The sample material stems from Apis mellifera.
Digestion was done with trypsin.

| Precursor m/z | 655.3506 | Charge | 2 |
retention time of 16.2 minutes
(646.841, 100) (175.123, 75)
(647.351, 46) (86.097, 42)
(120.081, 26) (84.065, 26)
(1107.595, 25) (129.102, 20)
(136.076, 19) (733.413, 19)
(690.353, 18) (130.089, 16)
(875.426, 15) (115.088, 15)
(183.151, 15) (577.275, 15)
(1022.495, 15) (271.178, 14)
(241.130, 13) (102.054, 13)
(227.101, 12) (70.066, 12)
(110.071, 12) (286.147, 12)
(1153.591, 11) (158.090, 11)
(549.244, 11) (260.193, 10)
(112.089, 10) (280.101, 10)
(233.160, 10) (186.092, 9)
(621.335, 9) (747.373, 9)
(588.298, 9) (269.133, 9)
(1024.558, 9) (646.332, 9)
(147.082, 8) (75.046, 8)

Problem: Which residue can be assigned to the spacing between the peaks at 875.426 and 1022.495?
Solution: The residue mass of phenylalanine (F) is 147.068, which matches the gap of 147.069.

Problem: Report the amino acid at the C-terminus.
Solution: Arginine, written R.

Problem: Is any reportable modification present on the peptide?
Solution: None to report.

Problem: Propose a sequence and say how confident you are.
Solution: {"REYQLGQFLR": "99%"}

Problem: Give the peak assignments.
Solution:
175.12,y1
733.41,y6
1024.56,y8
1153.59,y9
286.15,b2
577.28,b4
690.35,b5
747.37,b6
875.43,b7
1022.50,b8
158.09,y1-NH3
271.18,y2-NH3
646.33,precursor-H2O++
646.84,precursor-NH3++
86.10,L/I immonium
102.05,E immonium
112.09,R-NH3 immonium
120.08,F immonium
136.08,Y immonium
647.35,precursor-NH3++ isotope

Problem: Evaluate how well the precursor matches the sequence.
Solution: We calculate m/z 655.3542, so the error is -5.5 ppm.